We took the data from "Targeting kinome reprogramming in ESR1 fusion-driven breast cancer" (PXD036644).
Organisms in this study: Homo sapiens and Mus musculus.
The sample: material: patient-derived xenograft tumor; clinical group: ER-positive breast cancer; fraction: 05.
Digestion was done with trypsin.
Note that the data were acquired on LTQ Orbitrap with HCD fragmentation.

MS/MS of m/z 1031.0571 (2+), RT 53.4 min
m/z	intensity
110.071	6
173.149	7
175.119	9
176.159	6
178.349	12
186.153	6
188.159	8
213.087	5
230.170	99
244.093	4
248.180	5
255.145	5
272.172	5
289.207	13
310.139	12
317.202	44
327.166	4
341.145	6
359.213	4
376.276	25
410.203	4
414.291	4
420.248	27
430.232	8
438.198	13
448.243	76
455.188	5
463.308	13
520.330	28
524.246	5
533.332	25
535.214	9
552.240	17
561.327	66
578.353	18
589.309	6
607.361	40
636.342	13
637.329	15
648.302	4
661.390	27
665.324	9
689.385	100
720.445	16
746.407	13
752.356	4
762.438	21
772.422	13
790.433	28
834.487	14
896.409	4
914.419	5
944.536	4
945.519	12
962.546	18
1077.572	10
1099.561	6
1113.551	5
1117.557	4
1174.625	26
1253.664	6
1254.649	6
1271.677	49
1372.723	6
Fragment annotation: 376.276 (y1 +K[TMT6plex]); 463.308 (y2 +S); 520.330 (y3 +G); 607.361 (y4 +S); 720.445 (y5 +L); 834.487 (y6 +N); 962.546 (y7 +Q); 1077.572 (y8 +D); 1174.625 (y9 +P); 1271.677 (y10 +P); 636.342 (y10++); 1372.723 (y11 +T); 317.202 (b1 +[TMT6plex]-S); 448.243 (b2 +M); 561.327 (b3 +L); 689.385 (b4 +Q); 790.433 (b5 +T); 1099.561 (b8 +PPD); 944.536 (y7-H2O); 945.519 (y7-NH3); 1253.664 (y10-H2O); 1254.649 (y10-NH3); 430.232 (b2-H2O); 772.422 (b5-H2O); 289.207 (a1); 420.248 (a2); 533.332 (a3); 661.390 (a4); 762.438 (a5); 213.087 (int. PD); 244.093 (int. DQ); 310.139 (int. PPD); 327.166 (int. QTP); 341.145 (int. PDQ); 438.198 (int. PPDQ); 455.188 (int. PDQN); 552.240 (int. PPDQN); 665.324 (int. PPDQNL); 230.170 (tag ion)
Interpretation: [TMT6plex]-SMLQTPPDQNLSGSK[TMT6plex] (0.99)
Mods: a TMT 6/10/11-plex tag on the N-terminus and a TMT 6/10/11-plex tag on K15; Molecular formula: C82[13C]8H151N21[15N]2O29S; Calculated monoisotopic mass: 2060.0978 Da; Backbone bonds with an ion: 14 of 14; Protein match: Serine/arginine repetitive matrix protein 2 (Srrm2, Q8BTI8); Species: Mus musculus; Residues whose order the peaks leave open: none